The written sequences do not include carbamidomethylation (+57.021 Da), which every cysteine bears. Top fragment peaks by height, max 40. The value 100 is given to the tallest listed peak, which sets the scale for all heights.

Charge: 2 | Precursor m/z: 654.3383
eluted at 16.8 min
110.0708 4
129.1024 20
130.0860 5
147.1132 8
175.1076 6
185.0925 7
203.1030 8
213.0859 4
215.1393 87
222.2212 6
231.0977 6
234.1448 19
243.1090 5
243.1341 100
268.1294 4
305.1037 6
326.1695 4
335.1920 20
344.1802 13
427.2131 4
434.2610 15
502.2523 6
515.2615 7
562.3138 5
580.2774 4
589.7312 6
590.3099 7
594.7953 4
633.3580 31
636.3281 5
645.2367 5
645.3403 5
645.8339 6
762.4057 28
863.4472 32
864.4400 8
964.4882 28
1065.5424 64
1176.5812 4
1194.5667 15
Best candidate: IETTTEAQVTSK
Assignment confidence: firm, 99%
Modified residues: none
Molecular formula: C54H94N14O23
Calculated monoisotopic mass: 1306.6616 Da
Error: +0.3 ppm
Bond coverage: 10 of 11
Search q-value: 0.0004
Species: Psylliodes chrysocephalus
Neutral mass: 1306.662 Da
Residues the ladder does not order: I1-E2
Interpreted peaks: y1-H2O 129.1024, y1-NH3 130.0860, y1 147.1132, internal TT-CO 175.1076, internal TT-H2O 185.0925, internal TT 203.1030, internal ET-H2O 213.0859, a2 215.1393, internal ET 231.0977, y2 234.1448, b2 243.1341, b3-H2O 326.1695, y3 335.1920, b3 344.1802, b4-H2O 427.2131, y4 434.2610, y5 562.3138, y6 633.3580, prec-H2O++ 645.3403, prec-NH3++ 645.8339, y7 762.4057, y8 863.4472, y9 964.4882, y10 1065.5424, y11-H2O 1176.5812

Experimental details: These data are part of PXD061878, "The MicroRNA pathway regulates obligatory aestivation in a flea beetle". Sample source (organism): Psylliodes chrysocephalus. Experimental condition: material: whole body, adult females (pool of 4). Digestion enzyme: trypsin. Acquisition: HCD on Q Exactive.